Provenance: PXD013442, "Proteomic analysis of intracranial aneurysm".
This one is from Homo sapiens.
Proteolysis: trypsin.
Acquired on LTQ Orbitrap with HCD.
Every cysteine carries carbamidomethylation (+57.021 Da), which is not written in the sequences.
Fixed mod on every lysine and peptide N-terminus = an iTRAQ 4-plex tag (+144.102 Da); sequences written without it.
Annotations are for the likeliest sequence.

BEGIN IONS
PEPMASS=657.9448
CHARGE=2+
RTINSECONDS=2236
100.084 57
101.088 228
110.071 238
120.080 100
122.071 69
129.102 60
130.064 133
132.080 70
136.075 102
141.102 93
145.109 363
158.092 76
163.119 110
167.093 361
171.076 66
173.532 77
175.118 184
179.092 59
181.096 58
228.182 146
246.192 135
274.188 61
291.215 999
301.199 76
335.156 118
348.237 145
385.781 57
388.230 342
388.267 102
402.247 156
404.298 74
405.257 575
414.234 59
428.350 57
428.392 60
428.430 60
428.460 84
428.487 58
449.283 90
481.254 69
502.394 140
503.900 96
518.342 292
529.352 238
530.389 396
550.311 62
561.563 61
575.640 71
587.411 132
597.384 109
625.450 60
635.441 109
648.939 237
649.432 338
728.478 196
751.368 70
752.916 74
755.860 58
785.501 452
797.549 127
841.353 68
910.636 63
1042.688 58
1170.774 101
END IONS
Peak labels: 291.215: y1+ +K, 405.257: y2+ +N, 518.342: y3+ +L, 728.478: y5+ +PL, 785.501: y6+ +G, 529.352: y7++ +K, 530.389: b2+ +LK, 587.411: b3+ +G, 797.549: b5+ +PL, 910.636: b6+ +L, 274.188: y1-NH3+, 388.230: y2-NH3+, 502.394: a2+, 648.939: precursor-H2O++, 649.432: precursor-NH3++, 145.109: intact tag
Likeliest peptide: LKGPLLNK
Reliability: very strong
Chemical formula: C53[13C]9H111N14[15N]3O13
Calculated monoisotopic mass: 1313.8760 Da
Explained intensity: 51%
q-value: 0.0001
Protein match: Complement C3 (C3, P01024)
Residues: 1202-1209
Protein's organism: Homo sapiens
Stretches of unproven order: P4-L5